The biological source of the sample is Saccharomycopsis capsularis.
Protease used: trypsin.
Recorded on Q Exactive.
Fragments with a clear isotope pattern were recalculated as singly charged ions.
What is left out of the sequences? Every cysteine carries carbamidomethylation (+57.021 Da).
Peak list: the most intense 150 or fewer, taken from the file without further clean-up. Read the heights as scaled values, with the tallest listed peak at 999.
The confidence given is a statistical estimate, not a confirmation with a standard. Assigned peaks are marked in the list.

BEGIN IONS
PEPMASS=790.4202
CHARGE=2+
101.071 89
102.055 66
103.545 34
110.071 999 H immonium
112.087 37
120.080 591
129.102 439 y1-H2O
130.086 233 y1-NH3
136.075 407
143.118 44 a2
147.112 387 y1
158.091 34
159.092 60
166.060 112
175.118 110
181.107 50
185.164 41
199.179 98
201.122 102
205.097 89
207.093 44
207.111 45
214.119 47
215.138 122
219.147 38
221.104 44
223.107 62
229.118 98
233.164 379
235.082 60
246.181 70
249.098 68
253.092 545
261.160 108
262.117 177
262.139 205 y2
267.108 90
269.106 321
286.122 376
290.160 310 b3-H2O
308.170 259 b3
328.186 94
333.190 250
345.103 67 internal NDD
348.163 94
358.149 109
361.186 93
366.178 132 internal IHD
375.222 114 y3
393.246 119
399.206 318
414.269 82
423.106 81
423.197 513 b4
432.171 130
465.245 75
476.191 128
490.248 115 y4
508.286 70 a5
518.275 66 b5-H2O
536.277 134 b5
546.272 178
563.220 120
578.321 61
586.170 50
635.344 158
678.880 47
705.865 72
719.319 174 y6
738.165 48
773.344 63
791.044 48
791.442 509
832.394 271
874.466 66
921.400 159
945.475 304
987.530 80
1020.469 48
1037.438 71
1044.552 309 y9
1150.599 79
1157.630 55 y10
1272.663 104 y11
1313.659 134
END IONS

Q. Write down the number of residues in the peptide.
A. 14 residues in total.

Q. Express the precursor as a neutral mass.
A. 1578.826 Da, i.e. (m/z − 1.00728) × 2.

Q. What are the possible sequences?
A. {"GIHDIIIVNDDLDK": "very high"}

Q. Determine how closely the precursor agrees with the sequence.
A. Theoretical m/z = 790.4199, thus error = +0.3 ppm.